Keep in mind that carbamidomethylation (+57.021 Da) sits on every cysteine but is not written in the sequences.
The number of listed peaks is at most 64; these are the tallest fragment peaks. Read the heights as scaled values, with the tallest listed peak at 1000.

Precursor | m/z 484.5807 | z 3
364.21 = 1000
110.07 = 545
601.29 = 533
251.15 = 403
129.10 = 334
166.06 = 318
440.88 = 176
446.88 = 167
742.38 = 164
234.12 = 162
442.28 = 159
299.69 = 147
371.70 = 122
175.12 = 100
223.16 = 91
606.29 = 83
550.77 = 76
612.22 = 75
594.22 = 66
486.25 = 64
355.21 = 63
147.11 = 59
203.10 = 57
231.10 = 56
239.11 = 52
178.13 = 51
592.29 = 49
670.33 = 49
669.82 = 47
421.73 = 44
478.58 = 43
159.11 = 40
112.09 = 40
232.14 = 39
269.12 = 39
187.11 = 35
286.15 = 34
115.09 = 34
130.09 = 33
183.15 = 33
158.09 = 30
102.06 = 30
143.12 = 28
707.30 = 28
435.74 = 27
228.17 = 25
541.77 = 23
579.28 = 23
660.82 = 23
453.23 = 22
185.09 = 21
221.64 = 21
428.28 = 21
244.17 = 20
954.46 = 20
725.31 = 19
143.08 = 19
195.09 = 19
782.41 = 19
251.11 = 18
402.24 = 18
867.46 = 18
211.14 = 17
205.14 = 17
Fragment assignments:
| m/z | ion |
|---|---|
| 364.21 | y6++ |
| 110.07 | imm H |
| 601.29 | y10++ |
| 251.15 | b2 |
| 446.88 | y11+++ |
| 442.28 | y4 |
| 299.69 | y5++ |
| 175.12 | y1 |
| 223.16 | a2 |
| 550.77 | y9++ |
| 486.25 | y8++ |
| 355.21 | y6-H2O++ |
| 203.10 | int(TE-CO) |
| 231.10 | int(TE) |
| 239.11 | int(HT) |
| 592.29 | y10-H2O++ |
| 670.33 | y11++ M+1 |
| 669.82 | y11++ |
| 421.73 | y7++ |
| 478.58 | p-H2O+++ |
| 112.09 | imm R-NH3 |
| 232.14 | y2 |
| 286.15 | int(ER) |
| 183.15 | int(PI-CO) |
| 158.09 | y1-NH3 |
| 102.06 | imm E |
| 707.30 | b6-H2O |
| 541.77 | y9-H2O++ |
| 660.82 | y11-H2O++ |
| 221.64 | y4++ |
| 954.46 | y8-NH3 |
| 725.31 | b6 |
| 211.14 | int(PI) |
Candidate: IHTEEDERPIGR (prob. 99%)
Modified residues: none; Chemical formula: C60H98N20O22; Theoretical neutral mass: 1450.7165 Da; Error: +2.6 ppm; Intensity explained: 66%; From protein: DNA-directed RNA polymerase subunit alpha (rpoA, B6EPU9); Protein positions: 159-170

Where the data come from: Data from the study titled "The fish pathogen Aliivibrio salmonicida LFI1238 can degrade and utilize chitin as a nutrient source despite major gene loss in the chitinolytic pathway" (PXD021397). The sample was sourced from Aliivibrio salmonicida LFI1238. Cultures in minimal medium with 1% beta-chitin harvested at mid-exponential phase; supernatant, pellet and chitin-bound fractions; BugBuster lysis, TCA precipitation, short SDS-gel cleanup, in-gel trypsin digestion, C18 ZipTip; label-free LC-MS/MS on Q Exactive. Sample details: strain: LFI1238; medium: minimal medium with 1% beta-chitin as sole carbon source; time: mid-exponential phase. The peptides result from digestion with trypsin. Note that the data were acquired on Q Exactive with HCD fragmentation.